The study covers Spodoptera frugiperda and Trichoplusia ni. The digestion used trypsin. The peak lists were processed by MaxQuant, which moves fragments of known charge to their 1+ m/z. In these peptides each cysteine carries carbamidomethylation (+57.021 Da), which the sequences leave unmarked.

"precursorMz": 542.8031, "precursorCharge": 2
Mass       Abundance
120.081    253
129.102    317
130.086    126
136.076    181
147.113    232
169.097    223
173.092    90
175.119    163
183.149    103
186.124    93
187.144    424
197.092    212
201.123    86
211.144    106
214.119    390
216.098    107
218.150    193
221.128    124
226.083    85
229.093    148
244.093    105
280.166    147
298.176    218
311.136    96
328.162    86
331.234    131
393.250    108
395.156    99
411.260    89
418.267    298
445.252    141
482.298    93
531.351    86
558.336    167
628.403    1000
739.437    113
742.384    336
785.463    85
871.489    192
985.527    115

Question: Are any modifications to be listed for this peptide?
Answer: None to report.

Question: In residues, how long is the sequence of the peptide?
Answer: Residue count: 10.

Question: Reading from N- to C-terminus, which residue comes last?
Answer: K, that is, lysine.

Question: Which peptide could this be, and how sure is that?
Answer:
- VNNEPLSLAK	secure

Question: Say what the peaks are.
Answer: 147.113 y(1), 218.150 y(2), 331.234 y(3), 418.267 y(4), 531.351 y(5), 628.403 y(6), 871.489 y(8), 985.527 y(9), 214.119 b(2), 328.162 b(3), 129.102 y(1)-18, 130.086 y(1)-17, 201.123 y(2)-17, 739.437 y(7)-18, 197.092 b(2)-17, 311.136 b(3)-17, 186.124 a(2), 183.149 internal-PL-28, 211.144 internal-PL, 216.098 internal-NE-28, 226.083 internal-NE-18, 229.093 internal-NN, 244.093 internal-NE, 280.166 internal-PLS-18, 298.176 internal-PLS, 411.260 internal-PLSL, 482.298 internal-PLSLA